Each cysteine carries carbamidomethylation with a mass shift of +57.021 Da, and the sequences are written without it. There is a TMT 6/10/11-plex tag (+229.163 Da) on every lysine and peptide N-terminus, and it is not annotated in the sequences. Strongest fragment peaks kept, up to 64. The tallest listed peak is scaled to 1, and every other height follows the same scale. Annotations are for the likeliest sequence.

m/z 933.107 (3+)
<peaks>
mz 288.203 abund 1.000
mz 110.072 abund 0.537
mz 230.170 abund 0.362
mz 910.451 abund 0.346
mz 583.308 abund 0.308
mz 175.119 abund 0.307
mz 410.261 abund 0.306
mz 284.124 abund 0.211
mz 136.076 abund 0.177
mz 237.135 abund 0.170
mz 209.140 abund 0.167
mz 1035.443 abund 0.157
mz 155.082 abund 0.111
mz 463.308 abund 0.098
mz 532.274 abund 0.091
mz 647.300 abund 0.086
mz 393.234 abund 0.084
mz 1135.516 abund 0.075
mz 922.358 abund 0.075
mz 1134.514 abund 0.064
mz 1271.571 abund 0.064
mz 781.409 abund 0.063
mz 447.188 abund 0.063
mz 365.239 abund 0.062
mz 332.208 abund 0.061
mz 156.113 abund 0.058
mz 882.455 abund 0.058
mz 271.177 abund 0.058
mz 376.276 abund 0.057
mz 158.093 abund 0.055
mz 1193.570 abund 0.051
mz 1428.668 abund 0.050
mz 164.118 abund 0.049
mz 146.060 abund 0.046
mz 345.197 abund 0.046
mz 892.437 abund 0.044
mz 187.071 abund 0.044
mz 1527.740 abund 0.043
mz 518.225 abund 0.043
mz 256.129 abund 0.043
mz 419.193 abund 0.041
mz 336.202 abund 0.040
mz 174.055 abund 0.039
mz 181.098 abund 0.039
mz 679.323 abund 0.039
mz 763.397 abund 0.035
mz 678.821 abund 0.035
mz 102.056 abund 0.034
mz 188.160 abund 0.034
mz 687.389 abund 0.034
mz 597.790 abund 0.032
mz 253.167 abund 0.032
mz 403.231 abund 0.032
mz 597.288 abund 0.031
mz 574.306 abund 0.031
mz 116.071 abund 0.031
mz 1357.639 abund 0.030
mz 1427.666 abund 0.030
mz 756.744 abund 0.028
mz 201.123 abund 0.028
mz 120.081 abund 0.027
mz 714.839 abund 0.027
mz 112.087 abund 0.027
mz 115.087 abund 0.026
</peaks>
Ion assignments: 175.119 -> y1 +R, 288.203 -> y2 +I, 403.231 -> y3 +D, 532.274 -> y4 +E, 647.300 -> y5 +D, 922.358 -> y7 +CD, 1035.443 -> y8 +I, 518.225 -> y8²⁺, 1134.514 -> y9 +V, 1271.571 -> y10 +H, 393.234 -> b1 +Y, 583.308 -> b2 +W(kyn), 781.409 -> b4 +PT, 910.451 -> b5 +E, 1193.570 -> b8 +PGE, 1427.666 -> b10 +YA, 158.093 -> y1-NH3, 271.177 -> y2-NH3, 763.397 -> b4-H2O, 892.437 -> b5-H2O, 365.239 -> a1, 882.455 -> a5, 155.082 -> int PG, 187.071 -> int GE, 209.140 -> int VH-CO, 237.135 -> int VH, 284.124 -> int EPG, 336.202 -> int VHV, 447.188 -> int PGEY, 102.056 -> immonium E, 110.072 -> immonium H, 112.087 -> immonium R-NH3, 136.076 -> immonium Y, 230.170 -> cleaved tag, 1135.516 -> y9 M+1, 1428.668 -> b10 M+1
Candidate sequences: {"YW(kyn)PTEPGEYAVHVICDDEDIR": "strong"}
Explained intensity: 79%
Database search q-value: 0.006
From protein: Filamin-C (Flnc, Q8VHX6)
Precursor neutral mass: 2796.299 Da
Residues the ladder does not order: P3-T4, P6-E8, Y9-A10, C15-D16

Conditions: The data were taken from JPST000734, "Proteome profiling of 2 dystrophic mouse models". The biological source of the sample is Mus musculus. The proteins underwent trypsin digestion. Data were collected with HCD fragmentation on Q Exactive.